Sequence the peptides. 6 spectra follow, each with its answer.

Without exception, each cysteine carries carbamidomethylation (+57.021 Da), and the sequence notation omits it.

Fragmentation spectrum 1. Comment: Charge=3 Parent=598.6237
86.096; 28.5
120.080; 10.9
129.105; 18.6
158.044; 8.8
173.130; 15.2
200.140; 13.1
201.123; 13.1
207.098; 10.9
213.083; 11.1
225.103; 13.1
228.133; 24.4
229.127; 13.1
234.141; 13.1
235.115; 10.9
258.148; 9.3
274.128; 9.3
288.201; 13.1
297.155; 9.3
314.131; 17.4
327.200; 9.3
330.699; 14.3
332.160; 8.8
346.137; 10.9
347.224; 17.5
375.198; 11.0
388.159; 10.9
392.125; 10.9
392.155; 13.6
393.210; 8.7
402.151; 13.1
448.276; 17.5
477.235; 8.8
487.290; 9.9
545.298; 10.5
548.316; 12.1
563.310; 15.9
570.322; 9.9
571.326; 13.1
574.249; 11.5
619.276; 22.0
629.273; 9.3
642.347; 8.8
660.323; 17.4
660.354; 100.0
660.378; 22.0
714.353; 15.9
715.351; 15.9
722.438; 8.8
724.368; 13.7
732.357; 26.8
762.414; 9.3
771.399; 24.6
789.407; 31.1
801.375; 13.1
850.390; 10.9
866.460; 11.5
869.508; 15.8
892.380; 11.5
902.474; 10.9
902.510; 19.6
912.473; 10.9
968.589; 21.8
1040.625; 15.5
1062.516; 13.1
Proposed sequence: EDFLNICIEPDTISK (99%)
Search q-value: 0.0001
Marked peaks:
86.096; 28.5 immonium L/I
120.080; 10.9 immonium F
129.105; 18.6 n/a
158.044; 8.8 n/a
173.130; 15.2 n/a
200.140; 13.1 n/a
201.123; 13.1 n/a
207.098; 10.9 n/a
213.083; 11.1 n/a
225.103; 13.1 n/a
228.133; 24.4 n/a
229.127; 13.1 n/a
234.141; 13.1 y2
235.115; 10.9 n/a
258.148; 9.3 n/a
274.128; 9.3 n/a
288.201; 13.1 n/a
297.155; 9.3 n/a
314.131; 17.4 n/a
327.200; 9.3 n/a
330.699; 14.3 n/a
332.160; 8.8 n/a
346.137; 10.9 n/a
347.224; 17.5 y3
375.198; 11.0 n/a
388.159; 10.9 n/a
392.125; 10.9 n/a
392.155; 13.6 n/a
393.210; 8.7 n/a
402.151; 13.1 n/a
448.276; 17.5 y4
477.235; 8.8 n/a
487.290; 9.9 n/a
545.298; 10.5 y5-H2O
548.316; 12.1 n/a
563.310; 15.9 y5
570.322; 9.9 n/a
571.326; 13.1 n/a
574.249; 11.5 n/a
619.276; 22.0 b5
629.273; 9.3 n/a
642.347; 8.8 y6-H2O
660.323; 17.4 n/a
660.354; 100.0 y6
660.378; 22.0 n/a
714.353; 15.9 b6-H2O
715.351; 15.9 n/a
722.438; 8.8 n/a
724.368; 13.7 n/a
732.357; 26.8 b6
762.414; 9.3 n/a
771.399; 24.6 y7-H2O
789.407; 31.1 y7
801.375; 13.1 n/a
850.390; 10.9 n/a
866.460; 11.5 n/a
869.508; 15.8 n/a
892.380; 11.5 b7
902.474; 10.9 y8
902.510; 19.6 n/a
912.473; 10.9 n/a
968.589; 21.8 n/a
1040.625; 15.5 n/a
1062.516; 13.1 y9

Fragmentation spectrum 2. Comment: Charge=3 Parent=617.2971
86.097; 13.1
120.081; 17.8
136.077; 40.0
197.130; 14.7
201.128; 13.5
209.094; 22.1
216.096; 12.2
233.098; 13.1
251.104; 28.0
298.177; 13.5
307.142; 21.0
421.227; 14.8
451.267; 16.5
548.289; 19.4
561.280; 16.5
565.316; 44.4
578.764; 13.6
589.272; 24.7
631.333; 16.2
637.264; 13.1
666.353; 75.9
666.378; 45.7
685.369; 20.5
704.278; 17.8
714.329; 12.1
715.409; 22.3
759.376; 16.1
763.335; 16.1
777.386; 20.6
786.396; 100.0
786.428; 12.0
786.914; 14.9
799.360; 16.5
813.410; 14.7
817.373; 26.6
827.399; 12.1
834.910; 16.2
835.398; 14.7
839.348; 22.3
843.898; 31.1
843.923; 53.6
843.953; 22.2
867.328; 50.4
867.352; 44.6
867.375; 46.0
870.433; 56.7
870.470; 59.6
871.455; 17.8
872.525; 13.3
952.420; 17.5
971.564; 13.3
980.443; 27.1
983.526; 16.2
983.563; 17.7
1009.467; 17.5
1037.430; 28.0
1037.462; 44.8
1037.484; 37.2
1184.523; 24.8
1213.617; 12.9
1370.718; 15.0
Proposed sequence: YDSDRTELGFTNYIR (99%)
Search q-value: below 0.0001
Marked peaks:
86.097; 13.1 immonium L/I
120.081; 17.8 immonium F
136.077; 40.0 immonium Y
197.130; 14.7 n/a
201.128; 13.5 n/a
209.094; 22.1 n/a
216.096; 12.2 internal TN
233.098; 13.1 n/a
251.104; 28.0 a2
298.177; 13.5 n/a
307.142; 21.0 n/a
421.227; 14.8 n/a
451.267; 16.5 y3
548.289; 19.4 y4-NH3
561.280; 16.5 n/a
565.316; 44.4 y4
578.764; 13.6 n/a
589.272; 24.7 n/a
631.333; 16.2 n/a
637.264; 13.1 b5
666.353; 75.9 y5
666.378; 45.7 n/a
685.369; 20.5 y11(2+)
704.278; 17.8 n/a
714.329; 12.1 n/a
715.409; 22.3 n/a
759.376; 16.1 n/a
763.335; 16.1 n/a
777.386; 20.6 y13-H2O(2+)
786.396; 100.0 y13(2+)
786.428; 12.0 n/a
786.914; 14.9 n/a
799.360; 16.5 n/a
813.410; 14.7 y6
817.373; 26.6 n/a
827.399; 12.1 n/a
834.910; 16.2 y14-H2O(2+)
835.398; 14.7 y14-NH3(2+)
839.348; 22.3 n/a
843.898; 31.1 y14(2+)
843.923; 53.6 n/a
843.953; 22.2 n/a
867.328; 50.4 n/a
867.352; 44.6 b7
867.375; 46.0 n/a
870.433; 56.7 y7
870.470; 59.6 n/a
871.455; 17.8 n/a
872.525; 13.3 n/a
952.420; 17.5 n/a
971.564; 13.3 n/a
980.443; 27.1 b8
983.526; 16.2 y8
983.563; 17.7 n/a
1009.467; 17.5 a9
1037.430; 28.0 n/a
1037.462; 44.8 b9
1037.484; 37.2 n/a
1184.523; 24.8 b10
1213.617; 12.9 y10
1370.718; 15.0 n/a

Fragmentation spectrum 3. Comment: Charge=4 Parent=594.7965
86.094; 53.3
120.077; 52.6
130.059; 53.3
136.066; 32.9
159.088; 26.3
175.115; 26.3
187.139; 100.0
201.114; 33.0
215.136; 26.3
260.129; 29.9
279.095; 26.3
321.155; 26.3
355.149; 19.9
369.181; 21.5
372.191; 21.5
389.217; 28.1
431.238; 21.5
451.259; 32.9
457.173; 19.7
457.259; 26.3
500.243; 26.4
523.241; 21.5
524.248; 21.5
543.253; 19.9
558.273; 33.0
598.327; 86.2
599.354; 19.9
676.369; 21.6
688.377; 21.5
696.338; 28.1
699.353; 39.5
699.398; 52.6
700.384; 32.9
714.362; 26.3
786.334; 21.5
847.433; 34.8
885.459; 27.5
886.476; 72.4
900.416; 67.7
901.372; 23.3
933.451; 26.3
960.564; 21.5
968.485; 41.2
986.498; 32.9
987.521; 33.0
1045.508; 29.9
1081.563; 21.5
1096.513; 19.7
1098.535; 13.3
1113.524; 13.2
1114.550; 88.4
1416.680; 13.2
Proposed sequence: TIENKQDAVDYLTWTFLYR (90%)
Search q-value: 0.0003
Marked peaks:
86.094; 53.3 immonium L/I
120.077; 52.6 immonium F
130.059; 53.3 n/a
136.066; 32.9 n/a
159.088; 26.3 immonium W
175.115; 26.3 y1
187.139; 100.0 a2
201.114; 33.0 n/a
215.136; 26.3 b2
260.129; 29.9 n/a
279.095; 26.3 n/a
321.155; 26.3 y2-NH3
355.149; 19.9 n/a
369.181; 21.5 n/a
372.191; 21.5 n/a
389.217; 28.1 n/a
431.238; 21.5 n/a
451.259; 32.9 y3
457.173; 19.7 n/a
457.259; 26.3 n/a
500.243; 26.4 internal ENKQ
523.241; 21.5 n/a
524.248; 21.5 n/a
543.253; 19.9 n/a
558.273; 33.0 n/a
598.327; 86.2 y4
599.354; 19.9 n/a
676.369; 21.6 n/a
688.377; 21.5 n/a
696.338; 28.1 n/a
699.353; 39.5 n/a
699.398; 52.6 n/a
700.384; 32.9 n/a
714.362; 26.3 b6
786.334; 21.5 n/a
847.433; 34.8 n/a
885.459; 27.5 y6
886.476; 72.4 n/a
900.416; 67.7 b8
901.372; 23.3 n/a
933.451; 26.3 n/a
960.564; 21.5 n/a
968.485; 41.2 y7-H2O
986.498; 32.9 y7
987.521; 33.0 n/a
1045.508; 29.9 n/a
1081.563; 21.5 y8-H2O
1096.513; 19.7 b10-H2O
1098.535; 13.3 n/a
1113.524; 13.2 n/a
1114.550; 88.4 n/a
1416.680; 13.2 n/a

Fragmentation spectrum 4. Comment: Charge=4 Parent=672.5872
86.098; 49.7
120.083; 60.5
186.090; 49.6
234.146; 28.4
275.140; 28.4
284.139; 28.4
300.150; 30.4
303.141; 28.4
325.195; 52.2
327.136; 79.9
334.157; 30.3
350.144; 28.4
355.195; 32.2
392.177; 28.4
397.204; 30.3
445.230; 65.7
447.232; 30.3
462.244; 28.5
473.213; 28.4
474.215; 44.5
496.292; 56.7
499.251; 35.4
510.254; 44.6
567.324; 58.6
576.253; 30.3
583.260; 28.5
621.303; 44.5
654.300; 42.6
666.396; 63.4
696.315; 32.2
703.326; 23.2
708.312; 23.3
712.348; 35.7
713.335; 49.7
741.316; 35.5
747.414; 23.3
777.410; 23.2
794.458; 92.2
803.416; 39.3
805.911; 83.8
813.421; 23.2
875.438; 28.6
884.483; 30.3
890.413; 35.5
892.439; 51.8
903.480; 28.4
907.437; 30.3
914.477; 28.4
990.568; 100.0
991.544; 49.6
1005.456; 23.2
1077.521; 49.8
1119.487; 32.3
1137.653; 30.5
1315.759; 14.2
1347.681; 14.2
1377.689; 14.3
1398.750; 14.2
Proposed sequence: SGSLEFSIAGQPNDFFPVQVSFVSK (90%)
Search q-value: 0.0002
Marked peaks:
86.098; 49.7 immonium L/I
120.083; 60.5 immonium F
186.090; 49.6 n/a
234.146; 28.4 y2
275.140; 28.4 n/a
284.139; 28.4 n/a
300.150; 30.4 n/a
303.141; 28.4 n/a
325.195; 52.2 n/a
327.136; 79.9 n/a
334.157; 30.3 n/a
350.144; 28.4 n/a
355.195; 32.2 n/a
392.177; 28.4 n/a
397.204; 30.3 n/a
445.230; 65.7 n/a
447.232; 30.3 n/a
462.244; 28.5 n/a
473.213; 28.4 n/a
474.215; 44.5 b5
496.292; 56.7 n/a
499.251; 35.4 n/a
510.254; 44.6 n/a
567.324; 58.6 y5
576.253; 30.3 n/a
583.260; 28.5 n/a
621.303; 44.5 n/a
654.300; 42.6 n/a
666.396; 63.4 n/a
696.315; 32.2 n/a
703.326; 23.2 n/a
708.312; 23.3 b7
712.348; 35.7 n/a
713.335; 49.7 n/a
741.316; 35.5 n/a
747.414; 23.3 n/a
777.410; 23.2 y7-NH3
794.458; 92.2 n/a
803.416; 39.3 n/a
805.911; 83.8 y14(2+)
813.421; 23.2 n/a
875.438; 28.6 n/a
884.483; 30.3 n/a
890.413; 35.5 n/a
892.439; 51.8 b9
903.480; 28.4 n/a
907.437; 30.3 n/a
914.477; 28.4 n/a
990.568; 100.0 y9
991.544; 49.6 n/a
1005.456; 23.2 n/a
1077.521; 49.8 b11
1119.487; 32.3 n/a
1137.653; 30.5 y10
1315.759; 14.2 n/a
1347.681; 14.2 n/a
1377.689; 14.3 n/a
1398.750; 14.2 n/a

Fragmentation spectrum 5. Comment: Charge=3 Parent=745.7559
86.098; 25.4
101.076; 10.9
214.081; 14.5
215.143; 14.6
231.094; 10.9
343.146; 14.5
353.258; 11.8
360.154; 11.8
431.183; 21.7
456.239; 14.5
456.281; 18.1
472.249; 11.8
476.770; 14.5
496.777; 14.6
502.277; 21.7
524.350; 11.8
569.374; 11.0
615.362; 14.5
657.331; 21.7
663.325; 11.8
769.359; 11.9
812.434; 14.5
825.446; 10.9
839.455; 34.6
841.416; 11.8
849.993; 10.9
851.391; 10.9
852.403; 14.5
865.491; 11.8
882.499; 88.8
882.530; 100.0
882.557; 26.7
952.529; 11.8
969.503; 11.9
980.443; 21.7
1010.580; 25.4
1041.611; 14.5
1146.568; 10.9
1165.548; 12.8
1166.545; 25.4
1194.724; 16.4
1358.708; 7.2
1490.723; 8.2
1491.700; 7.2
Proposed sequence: TEEAILISLAALQPGLIQAGAR (90%)
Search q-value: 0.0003
Marked peaks:
86.098; 25.4 immonium L/I
101.076; 10.9 n/a
214.081; 14.5 n/a
215.143; 14.6 n/a
231.094; 10.9 b2
343.146; 14.5 n/a
353.258; 11.8 n/a
360.154; 11.8 n/a
431.183; 21.7 b4
456.239; 14.5 n/a
456.281; 18.1 n/a
472.249; 11.8 n/a
476.770; 14.5 n/a
496.777; 14.6 n/a
502.277; 21.7 y5
524.350; 11.8 n/a
569.374; 11.0 n/a
615.362; 14.5 y6
657.331; 21.7 n/a
663.325; 11.8 n/a
769.359; 11.9 n/a
812.434; 14.5 n/a
825.446; 10.9 n/a
839.455; 34.6 b8-H2O
841.416; 11.8 n/a
849.993; 10.9 n/a
851.391; 10.9 n/a
852.403; 14.5 n/a
865.491; 11.8 y9-NH3
882.499; 88.8 n/a
882.530; 100.0 y9
882.557; 26.7 n/a
952.529; 11.8 b9-H2O
969.503; 11.9 n/a
980.443; 21.7 n/a
1010.580; 25.4 y10
1041.611; 14.5 b10
1146.568; 10.9 n/a
1165.548; 12.8 n/a
1166.545; 25.4 n/a
1194.724; 16.4 y12
1358.708; 7.2 n/a
1490.723; 8.2 n/a
1491.700; 7.2 n/a

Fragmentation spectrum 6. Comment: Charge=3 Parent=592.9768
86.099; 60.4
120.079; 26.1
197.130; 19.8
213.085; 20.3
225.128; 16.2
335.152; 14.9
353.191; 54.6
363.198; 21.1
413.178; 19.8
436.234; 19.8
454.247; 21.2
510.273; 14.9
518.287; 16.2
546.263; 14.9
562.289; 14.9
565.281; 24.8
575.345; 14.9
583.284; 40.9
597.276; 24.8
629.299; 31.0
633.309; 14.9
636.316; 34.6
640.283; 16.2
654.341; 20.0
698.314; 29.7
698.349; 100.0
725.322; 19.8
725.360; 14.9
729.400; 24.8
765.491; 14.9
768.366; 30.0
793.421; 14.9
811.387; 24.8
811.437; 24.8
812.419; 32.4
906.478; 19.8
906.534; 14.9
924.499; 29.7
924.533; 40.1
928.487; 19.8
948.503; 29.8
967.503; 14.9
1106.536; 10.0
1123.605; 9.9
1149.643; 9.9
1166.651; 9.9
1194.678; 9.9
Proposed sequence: [-17.0265]-QIQTEAAQLLTSFSEK (90%)
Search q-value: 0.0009
Marked peaks:
86.099; 60.4 immonium L/I
120.079; 26.1 immonium F
197.130; 19.8 a2
213.085; 20.3 n/a
225.128; 16.2 b2
335.152; 14.9 n/a
353.191; 54.6 b3
363.198; 21.1 y3
413.178; 19.8 n/a
436.234; 19.8 n/a
454.247; 21.2 y8-NH3(2+)
510.273; 14.9 n/a
518.287; 16.2 y9-NH3(2+)
546.263; 14.9 n/a
562.289; 14.9 n/a
565.281; 24.8 n/a
575.345; 14.9 n/a
583.284; 40.9 b5
597.276; 24.8 y5
629.299; 31.0 n/a
633.309; 14.9 n/a
636.316; 34.6 b6-H2O
640.283; 16.2 n/a
654.341; 20.0 n/a
698.314; 29.7 n/a
698.349; 100.0 y6
725.322; 19.8 n/a
725.360; 14.9 b7
729.400; 24.8 n/a
765.491; 14.9 n/a
768.366; 30.0 n/a
793.421; 14.9 y7-H2O
811.387; 24.8 n/a
811.437; 24.8 y7
812.419; 32.4 n/a
906.478; 19.8 y8-H2O
906.534; 14.9 n/a
924.499; 29.7 y8
924.533; 40.1 n/a
928.487; 19.8 n/a
948.503; 29.8 b9-H2O
967.503; 14.9 n/a
1106.536; 10.0 n/a
1123.605; 9.9 y10
1149.643; 9.9 n/a
1166.651; 9.9 n/a
1194.678; 9.9 n/a

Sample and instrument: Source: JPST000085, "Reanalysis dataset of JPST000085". The biological material was derived from Homo sapiens. iPSC (585A1) protein digest analysed without prefractionation on a 2-m monolithic silica C18 capillary column, TripleTOF 5600; searched with ProteinPilot, X!Tandem and Comet against UniProt/Swiss-Prot human, 1% FDR. Proteolysis: trypsin. Data were collected on TripleTOF 5600.